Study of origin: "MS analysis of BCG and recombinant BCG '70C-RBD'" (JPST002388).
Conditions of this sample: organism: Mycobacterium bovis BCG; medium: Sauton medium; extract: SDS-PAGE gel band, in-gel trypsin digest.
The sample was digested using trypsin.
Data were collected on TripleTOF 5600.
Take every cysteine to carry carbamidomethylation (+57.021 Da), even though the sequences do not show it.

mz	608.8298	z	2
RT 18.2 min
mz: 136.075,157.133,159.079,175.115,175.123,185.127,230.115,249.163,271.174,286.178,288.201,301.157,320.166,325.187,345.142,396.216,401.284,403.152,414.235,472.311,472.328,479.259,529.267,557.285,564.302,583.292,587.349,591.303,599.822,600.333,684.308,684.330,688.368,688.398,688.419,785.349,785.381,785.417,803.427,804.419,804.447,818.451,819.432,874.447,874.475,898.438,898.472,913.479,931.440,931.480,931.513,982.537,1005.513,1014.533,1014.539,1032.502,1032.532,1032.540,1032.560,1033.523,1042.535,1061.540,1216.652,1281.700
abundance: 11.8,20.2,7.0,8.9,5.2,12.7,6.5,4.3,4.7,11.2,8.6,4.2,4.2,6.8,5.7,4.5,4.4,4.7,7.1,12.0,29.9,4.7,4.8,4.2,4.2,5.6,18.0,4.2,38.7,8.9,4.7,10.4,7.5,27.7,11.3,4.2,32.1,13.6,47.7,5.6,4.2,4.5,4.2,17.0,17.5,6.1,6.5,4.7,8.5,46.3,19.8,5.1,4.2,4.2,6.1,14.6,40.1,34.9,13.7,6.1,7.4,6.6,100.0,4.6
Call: ALTGADTDALIR 0.99
Modifications: none
Formula: C51H89N15O19
Monoisotopic mass: 1215.6459 Da
Precursor error: -0.7 ppm
Explained intensity: 66%
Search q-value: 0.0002
Order not fixed by the main ion series: A1-L2
Peak identities: 157.13 (a2), 159.08 (int. TG), 175.12 (y1), 185.13 (b2), 230.12 (int. TGA), 271.17 (y2-NH3), 286.18 (b3), 288.20 (y2), 325.19 (b4-H2O), 345.14 (int. TGAD), 396.22 (b5-H2O), 401.28 (y3), 403.15 (int. ADTD), 414.24 (b5), 472.33 (y4), 529.27 (b6), 564.30 (y11-H2O++), 587.35 (y5), 599.82 (parent-H2O++), 600.33 (parent-NH3++), 688.40 (y6), 785.42 (y7-H2O), 803.43 (y7), 804.42 (y7 isotope), 874.48 (y8), 913.48 (y9-H2O), 931.48 (y9), 1014.53 (y10-H2O), 1014.54 (a11), 1032.53 (y10), 1033.52 (y10 isotope), 1042.54 (b11), 1216.65 (parent)